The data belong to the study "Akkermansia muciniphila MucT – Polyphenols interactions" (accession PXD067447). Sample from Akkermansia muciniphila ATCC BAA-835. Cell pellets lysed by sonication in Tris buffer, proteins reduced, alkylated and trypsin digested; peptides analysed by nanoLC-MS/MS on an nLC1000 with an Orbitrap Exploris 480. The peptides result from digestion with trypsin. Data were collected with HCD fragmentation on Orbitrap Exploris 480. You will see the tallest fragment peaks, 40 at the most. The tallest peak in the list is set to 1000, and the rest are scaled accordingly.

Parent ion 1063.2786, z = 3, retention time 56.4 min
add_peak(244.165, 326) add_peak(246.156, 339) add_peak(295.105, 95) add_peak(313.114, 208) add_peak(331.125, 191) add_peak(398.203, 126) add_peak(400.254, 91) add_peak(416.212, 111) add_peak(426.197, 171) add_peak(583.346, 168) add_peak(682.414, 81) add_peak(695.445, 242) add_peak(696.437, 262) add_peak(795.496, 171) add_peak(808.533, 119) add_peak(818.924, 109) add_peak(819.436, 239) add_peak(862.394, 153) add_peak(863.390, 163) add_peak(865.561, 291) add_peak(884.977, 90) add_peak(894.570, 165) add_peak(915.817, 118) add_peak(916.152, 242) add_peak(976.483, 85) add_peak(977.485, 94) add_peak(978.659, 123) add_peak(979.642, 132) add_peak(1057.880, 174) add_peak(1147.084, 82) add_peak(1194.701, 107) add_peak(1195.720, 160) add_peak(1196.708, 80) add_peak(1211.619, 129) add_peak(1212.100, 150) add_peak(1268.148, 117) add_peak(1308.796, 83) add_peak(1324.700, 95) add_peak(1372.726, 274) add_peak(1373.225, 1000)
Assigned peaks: 244.165: y2, 400.254: y4, 583.346: b6, 695.445: y7, 696.437: b7, 795.496: b8, 808.533: y8, 865.561: y9, 894.570: b9, 1194.701: y12
Best hit: LGLDALIVVGGDGSQSTALLLSEIGLPVVGVPK (confidence 90%)
Modified residues: none | Molecular formula: C144H247N35O45 | Intensity explained: 27% | Bond coverage: 10 of 32 | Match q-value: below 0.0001 | Source protein: ATP-dependent 6-phosphofructokinase (pfkA, B2UL30) | Taxon: Akkermansia muciniphila